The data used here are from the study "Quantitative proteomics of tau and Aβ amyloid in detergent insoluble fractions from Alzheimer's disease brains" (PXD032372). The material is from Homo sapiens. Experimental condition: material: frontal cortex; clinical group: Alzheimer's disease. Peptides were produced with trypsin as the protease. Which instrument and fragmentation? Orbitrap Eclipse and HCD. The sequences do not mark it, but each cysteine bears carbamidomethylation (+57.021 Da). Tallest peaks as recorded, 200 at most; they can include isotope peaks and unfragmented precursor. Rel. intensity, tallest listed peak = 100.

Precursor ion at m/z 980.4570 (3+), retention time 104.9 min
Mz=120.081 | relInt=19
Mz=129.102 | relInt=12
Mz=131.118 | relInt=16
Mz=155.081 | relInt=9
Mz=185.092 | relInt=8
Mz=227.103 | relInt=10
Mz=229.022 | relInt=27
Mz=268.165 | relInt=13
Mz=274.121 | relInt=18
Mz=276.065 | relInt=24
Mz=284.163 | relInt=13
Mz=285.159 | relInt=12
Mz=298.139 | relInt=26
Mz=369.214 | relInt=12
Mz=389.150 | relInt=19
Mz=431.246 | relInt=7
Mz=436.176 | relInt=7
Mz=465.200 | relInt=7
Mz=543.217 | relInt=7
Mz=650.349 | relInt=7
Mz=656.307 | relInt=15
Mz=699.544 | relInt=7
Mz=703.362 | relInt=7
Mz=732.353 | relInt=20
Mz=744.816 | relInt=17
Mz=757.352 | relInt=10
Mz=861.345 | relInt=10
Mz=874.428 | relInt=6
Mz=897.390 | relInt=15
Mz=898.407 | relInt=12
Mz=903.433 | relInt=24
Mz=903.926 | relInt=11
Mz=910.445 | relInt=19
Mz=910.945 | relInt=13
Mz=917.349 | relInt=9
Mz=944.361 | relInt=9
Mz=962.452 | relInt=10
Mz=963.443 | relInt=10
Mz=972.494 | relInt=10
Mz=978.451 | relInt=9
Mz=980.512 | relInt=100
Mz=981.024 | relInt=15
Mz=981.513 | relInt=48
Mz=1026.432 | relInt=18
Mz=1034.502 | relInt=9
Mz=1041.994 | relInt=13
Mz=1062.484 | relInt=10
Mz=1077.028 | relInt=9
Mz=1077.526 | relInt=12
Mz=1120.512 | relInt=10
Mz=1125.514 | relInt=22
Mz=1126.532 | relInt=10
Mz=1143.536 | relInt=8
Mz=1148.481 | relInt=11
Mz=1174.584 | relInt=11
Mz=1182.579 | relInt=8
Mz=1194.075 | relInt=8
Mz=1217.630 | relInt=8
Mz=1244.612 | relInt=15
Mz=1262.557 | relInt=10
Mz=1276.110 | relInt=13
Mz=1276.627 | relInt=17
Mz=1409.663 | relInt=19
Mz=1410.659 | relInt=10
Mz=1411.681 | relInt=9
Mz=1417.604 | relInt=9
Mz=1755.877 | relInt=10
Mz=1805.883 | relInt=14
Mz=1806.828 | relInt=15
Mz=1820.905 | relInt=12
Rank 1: ICDPGLTSFEPEALGNLVEGM[Oxidation]DFHKF
Conf.: 0.90
Mods: oxidation on M21 | Formula: C131H195N31O42S2 | Mass error: -0.9 ppm | Matched intensity: 32% | Bond coverage: 12 of 25 | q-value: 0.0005 | Termini: one end was not made by the enzyme | Order taken from the database: I1-C2, P4-G5, S8-E10, P11-A13, G15-L17, G20-F23, H24-F26
What each peak is:
- 298.139: int(PEA)
- 1125.514: y9
- 389.150: b3
- 120.081: immonium F
- 1409.663: y12
- 910.445: y16++
- 274.121: b2
- 1026.432: y8
- 656.307: b6
- 897.390: y7
- 1276.110: y23++
- 268.165: int(PGL)
- 910.945: y16++ M+1
- 369.214: int(PGLT)
- 1174.584: y10-CH4SO
- 1410.659: y12 M+1
- 757.352: b7
- 1120.512: b10
- 1755.877: y16-CH4SO
- 1417.604: b13
- 431.246: y3
- 543.217: b5
- 465.200: int(TSFE)